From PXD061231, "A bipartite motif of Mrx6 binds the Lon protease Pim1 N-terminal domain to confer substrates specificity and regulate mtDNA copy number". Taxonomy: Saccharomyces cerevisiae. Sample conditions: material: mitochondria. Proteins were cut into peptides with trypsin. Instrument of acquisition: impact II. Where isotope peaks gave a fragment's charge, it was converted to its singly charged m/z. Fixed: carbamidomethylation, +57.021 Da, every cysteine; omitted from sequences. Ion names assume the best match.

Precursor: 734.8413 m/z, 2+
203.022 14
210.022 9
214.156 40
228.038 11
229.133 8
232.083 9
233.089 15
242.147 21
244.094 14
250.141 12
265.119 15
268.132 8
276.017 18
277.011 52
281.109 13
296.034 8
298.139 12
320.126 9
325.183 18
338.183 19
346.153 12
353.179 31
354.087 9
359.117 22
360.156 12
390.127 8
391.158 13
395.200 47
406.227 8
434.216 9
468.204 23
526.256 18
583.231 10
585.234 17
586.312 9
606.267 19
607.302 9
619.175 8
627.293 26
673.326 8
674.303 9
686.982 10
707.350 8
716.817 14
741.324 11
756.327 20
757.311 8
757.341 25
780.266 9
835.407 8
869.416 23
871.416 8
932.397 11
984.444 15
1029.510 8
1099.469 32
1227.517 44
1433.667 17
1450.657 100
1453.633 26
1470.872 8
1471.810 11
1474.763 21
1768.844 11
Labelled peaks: {"y2": 338.183, "y3": 395.200, "y5": 627.293, "y6": 756.327, "y7": 869.416, "y8": 984.444, "y9": 1099.469, "y11": 1227.517, "b2": 242.147, "b4-NH3": 353.179, "b5-NH3": 468.204, "b6-NH3": 583.231, "a2": 214.156, "GAD internal": 244.094, "GADD internal": 359.117}
Likeliest peptide: QIGADDLETMGYR
Est. probability: 99%
Elemental formula: C61H97N17O23S | Theoretical neutral mass: 1467.6664 Da | Precursor mass error: +1.1 ppm | Matched intensity: 35% | Source protein: Uncharacterized protein YDR514C (YDR514C, Q04408) | Species: Saccharomyces cerevisiae | Order not fixed by the main ion series: Q1-I2, G3-A4, T9-M10, Y12-R13